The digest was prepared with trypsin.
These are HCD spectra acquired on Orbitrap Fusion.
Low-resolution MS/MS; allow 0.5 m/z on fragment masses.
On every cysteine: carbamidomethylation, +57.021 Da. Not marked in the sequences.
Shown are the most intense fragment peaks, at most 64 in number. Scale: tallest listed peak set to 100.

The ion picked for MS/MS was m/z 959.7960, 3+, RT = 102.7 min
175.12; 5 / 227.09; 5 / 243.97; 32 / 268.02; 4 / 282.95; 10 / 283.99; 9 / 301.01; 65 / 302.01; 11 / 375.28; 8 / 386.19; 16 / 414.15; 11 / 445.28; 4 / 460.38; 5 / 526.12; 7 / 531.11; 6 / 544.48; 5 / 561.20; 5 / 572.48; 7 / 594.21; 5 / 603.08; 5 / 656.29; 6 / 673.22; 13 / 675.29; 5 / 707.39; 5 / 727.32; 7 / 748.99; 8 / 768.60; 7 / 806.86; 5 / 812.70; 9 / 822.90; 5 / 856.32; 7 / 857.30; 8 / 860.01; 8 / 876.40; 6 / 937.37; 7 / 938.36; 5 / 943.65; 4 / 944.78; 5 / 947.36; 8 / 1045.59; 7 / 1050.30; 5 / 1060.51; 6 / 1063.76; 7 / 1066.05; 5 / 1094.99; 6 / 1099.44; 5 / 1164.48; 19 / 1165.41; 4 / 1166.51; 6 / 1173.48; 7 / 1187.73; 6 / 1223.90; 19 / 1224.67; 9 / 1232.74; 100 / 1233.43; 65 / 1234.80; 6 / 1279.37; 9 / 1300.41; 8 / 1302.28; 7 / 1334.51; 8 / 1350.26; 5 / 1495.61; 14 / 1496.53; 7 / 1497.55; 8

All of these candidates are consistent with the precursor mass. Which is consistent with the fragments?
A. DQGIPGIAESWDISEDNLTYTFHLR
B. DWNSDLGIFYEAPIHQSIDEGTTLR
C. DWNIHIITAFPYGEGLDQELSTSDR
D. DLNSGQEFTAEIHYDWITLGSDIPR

A = DQGIPGIAESWDISEDNLTYTFHLR.

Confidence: almost certain, 99%
Peak labels:
175.12  y1
243.97  b2
282.95  b3-H2O
301.01  b3
386.19  a4
414.15  b4
656.29  y5-NH3
673.22  y5
857.30  b16²⁺
937.37  y7
938.36  y7 iso1
1099.44  y18²⁺
1164.48  y9
1165.41  y9 iso1
1223.90  y21-NH3²⁺ or y21-H2O²⁺
1232.74  y21²⁺
1279.37  y10
1495.61  y12
1496.53  y12 iso1